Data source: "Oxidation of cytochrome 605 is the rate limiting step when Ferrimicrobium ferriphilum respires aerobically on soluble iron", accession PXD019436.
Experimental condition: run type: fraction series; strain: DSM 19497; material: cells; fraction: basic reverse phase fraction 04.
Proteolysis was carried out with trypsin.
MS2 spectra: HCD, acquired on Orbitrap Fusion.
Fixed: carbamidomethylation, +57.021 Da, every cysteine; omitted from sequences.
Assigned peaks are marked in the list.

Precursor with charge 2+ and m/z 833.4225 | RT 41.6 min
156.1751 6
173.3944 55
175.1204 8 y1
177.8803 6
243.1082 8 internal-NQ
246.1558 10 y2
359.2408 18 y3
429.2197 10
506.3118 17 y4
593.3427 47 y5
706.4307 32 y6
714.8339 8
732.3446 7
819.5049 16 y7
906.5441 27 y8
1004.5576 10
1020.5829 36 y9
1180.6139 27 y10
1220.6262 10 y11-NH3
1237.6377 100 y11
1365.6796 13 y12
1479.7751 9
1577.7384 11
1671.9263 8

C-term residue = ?
Arginine [R].

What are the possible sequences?
VSNQGCNSLLSFLAR [99%]